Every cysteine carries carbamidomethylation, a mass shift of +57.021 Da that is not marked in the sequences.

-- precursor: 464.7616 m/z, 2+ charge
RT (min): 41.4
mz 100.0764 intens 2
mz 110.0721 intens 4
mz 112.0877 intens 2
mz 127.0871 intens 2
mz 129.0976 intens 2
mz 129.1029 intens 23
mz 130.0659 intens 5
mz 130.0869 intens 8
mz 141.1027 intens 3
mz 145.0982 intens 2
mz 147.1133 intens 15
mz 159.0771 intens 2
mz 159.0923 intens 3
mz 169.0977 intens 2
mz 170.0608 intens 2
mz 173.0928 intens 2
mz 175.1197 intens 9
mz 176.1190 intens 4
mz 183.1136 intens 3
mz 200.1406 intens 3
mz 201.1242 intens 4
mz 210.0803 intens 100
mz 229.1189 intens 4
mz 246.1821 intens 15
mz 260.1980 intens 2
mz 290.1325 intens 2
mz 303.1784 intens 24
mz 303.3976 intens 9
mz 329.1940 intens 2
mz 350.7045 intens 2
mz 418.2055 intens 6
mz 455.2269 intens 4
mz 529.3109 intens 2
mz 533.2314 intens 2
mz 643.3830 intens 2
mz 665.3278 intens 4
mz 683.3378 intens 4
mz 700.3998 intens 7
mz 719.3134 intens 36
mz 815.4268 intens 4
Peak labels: 147.1133 = y1 +K, 246.1821 = y2 +V, 643.3830 = y6, 700.3998 = y7 +G, 350.7045 = y7(2+), 815.4268 = y8 +D, 229.1189 = b2 +LD, 683.3378 = b7, 129.1029 = y1-H2O, 130.0869 = y1-NH3, 665.3278 = b7-H2O, 201.1242 = a2
Putative IDs: {"LDGPGKDVK": 0.99}
Chemical formula: C40H69N11O14
Calculated mass: 927.5025 Da
Precursor error: +6.6 ppm
Share of listed intensity explained: 28%
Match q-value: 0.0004
Measured neutral mass: 927.509 Da
Stretches of unproven order: P4-D7

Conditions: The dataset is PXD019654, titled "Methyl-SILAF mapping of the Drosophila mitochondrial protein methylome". Species sampled: Drosophila melanogaster. The study maps mitochondrial protein methylation in Drosophila larvae using stable isotope labelling of amino acids in flies (methyl-SILAF) on holidic food. These runs appear to test whether folate species contribute methyl groups to proteins: larvae were fed heavy-labelled serine and total lysates were compared with a background run. Digested with trypsin. The method of fragmentation was HCD.